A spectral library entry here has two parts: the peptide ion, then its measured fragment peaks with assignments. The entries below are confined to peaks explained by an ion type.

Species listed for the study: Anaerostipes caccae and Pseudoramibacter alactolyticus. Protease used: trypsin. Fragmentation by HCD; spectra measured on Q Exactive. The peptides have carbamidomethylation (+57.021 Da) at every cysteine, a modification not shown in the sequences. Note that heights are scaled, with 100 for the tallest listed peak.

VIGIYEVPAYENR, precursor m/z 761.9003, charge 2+
749.358 ... 100 y6+
1140.534 ... 99 y9+
270.181 ... 53 b3+
1310.630 ... 46 y11+
185.164 ... 42 a2+
213.159 ... 35 b2+
977.470 ... 32 y8+
848.426 ... 29 y7+
136.076 ... 24 immonium Y
143.118 ... 17 internal-IG-CO
355.269 ... 14 a4+
293.112 ... 14 internal-YE
175.119 ... 13 y1+
171.113 ... 12 internal-IG
201.123 ... 10 internal-EV-CO
289.160 ... 10 y2+
463.216 ... 10 internal-GIYE
383.262 ... 8 b4+
229.118 ... 8 internal-EV
197.127 ... 7 internal-VP
Probability correct: 0.99